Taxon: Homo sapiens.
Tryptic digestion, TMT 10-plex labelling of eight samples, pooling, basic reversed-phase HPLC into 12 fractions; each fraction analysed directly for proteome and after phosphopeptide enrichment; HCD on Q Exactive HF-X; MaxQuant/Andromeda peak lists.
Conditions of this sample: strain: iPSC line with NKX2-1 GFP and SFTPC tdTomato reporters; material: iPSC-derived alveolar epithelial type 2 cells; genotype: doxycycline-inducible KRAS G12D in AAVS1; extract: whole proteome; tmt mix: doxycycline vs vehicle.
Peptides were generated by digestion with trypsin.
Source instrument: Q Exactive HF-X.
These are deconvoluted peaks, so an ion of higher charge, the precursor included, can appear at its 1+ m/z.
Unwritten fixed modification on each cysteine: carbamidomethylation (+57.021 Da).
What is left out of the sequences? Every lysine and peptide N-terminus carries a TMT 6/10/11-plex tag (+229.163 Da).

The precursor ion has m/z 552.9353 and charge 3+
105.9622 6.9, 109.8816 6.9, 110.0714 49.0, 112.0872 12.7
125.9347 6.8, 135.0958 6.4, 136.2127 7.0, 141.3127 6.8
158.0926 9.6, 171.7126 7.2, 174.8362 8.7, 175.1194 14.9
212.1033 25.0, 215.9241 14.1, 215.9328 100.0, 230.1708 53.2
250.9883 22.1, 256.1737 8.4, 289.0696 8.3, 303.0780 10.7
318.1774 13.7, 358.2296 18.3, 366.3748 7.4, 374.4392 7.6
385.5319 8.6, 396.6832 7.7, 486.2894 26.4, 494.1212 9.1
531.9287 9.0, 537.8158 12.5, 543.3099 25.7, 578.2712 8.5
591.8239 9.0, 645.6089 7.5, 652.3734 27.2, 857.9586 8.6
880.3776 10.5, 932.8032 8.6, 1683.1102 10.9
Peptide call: QQGHPNMGGSMQR, 99%
Elemental formula: C63[13C]4H110N23[15N]O21S2 | Error: +1.0 ppm | Bonds covered: 6 of 12 | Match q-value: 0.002 | Protein match: Single-stranded DNA-binding protein 3 (SSBP3, Q9BWW4) | Location: 190-202 | Measured neutral mass: 1655.784 Da | Residues the ladder does not order: H4-P5, N6-G8, G9-Q12
Annotated peaks: 230.1708 (tag ion); 110.0714 (imm H); 486.2894 (b2); 543.3099 (b3); 358.2296 (b1); 175.1194 (y1); 112.0872 (imm R-17); 880.3776 (y8); 158.0926 (y1-17); 578.2712 (y5)